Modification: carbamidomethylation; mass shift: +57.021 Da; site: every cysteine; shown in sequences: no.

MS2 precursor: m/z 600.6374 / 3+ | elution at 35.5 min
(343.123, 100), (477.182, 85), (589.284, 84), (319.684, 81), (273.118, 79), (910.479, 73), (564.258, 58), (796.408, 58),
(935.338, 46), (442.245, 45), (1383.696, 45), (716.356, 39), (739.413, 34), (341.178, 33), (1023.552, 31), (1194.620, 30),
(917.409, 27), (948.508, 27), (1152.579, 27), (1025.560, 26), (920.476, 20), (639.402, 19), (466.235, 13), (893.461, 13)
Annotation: 319.684 y6(2+) | 273.118 int(NGT) | 910.479 y9 | 442.245 y4 | 1383.696 y14 | 739.413 y7 | 1023.552 y10 | 1152.579 y11 | 893.461 y9-NH3
Assignment: SVMVSSGEINGTPVHASK (0.90)
PTMs: none
Chemical formula: C75H126N22O27S
Cleavages seen: 7 of 17
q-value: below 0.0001
Order not shown by the fragments: S1-V4, S5-G7, N10-G11, P13-V14, H15-K18

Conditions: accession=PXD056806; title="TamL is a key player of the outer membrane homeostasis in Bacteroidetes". Organism(s): Flavobacterium johnsoniae. The sample: medium: CYE medium. Digestion was done with trypsin. The experiment used timsTOF Pro as its mass spectrometer.